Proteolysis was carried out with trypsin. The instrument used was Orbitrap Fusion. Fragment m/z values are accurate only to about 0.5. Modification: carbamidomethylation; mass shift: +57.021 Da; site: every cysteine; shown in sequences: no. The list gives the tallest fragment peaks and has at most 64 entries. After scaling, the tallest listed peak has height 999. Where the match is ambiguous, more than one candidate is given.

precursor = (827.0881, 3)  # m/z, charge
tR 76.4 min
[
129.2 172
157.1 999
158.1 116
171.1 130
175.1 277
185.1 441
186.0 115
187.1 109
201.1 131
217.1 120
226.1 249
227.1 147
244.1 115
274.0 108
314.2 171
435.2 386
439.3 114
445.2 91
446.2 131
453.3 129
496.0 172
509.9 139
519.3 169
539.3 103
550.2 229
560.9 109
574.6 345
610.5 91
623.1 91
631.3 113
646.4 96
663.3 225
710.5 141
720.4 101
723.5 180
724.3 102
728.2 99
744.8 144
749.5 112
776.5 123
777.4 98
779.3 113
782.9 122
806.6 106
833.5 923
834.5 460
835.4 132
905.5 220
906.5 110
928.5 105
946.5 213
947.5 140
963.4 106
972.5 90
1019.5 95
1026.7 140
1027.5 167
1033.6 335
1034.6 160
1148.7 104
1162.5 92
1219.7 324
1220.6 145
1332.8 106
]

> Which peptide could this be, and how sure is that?
AIENPKDHLELGESLGLIDMER
Conf.: firm, 99%

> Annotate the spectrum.
157.1 = a2+ or y1-H2O+ | 175.1 = y1+ | 185.1 = b2+ | 314.2 = b3+ | 435.2 = y3+ | 453.3 = b8++ | 509.9 = b9++ | 550.2 = y4+ | 574.6 = b10++ | 610.5 = y11++ | 663.3 = y5+ | 776.5 = y6+ | 833.5 = y7+ | 834.5 = y7+ isotope | 905.5 = b8+ | 906.5 = b8+ isotope | 928.5 = y8-H2O+ | 946.5 = y8+ | 947.5 = y8+ isotope | 1026.7 = y18++ | 1033.6 = y9+ | 1034.6 = y9+ isotope | 1162.5 = y10+ | 1219.7 = y11+ | 1220.6 = y11+ isotope | 1332.8 = y12+

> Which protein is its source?
Serine--tRNA ligase (serS, A0R638), residues 129 to 150.

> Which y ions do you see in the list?
y1, y3, y4, y5, y6, y7, y8, y9, y10, y11, y12 and y18.

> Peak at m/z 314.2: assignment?
m/z 314.2 is labelled b3+, which refers to the first 3 residues (AIE), charge 1+.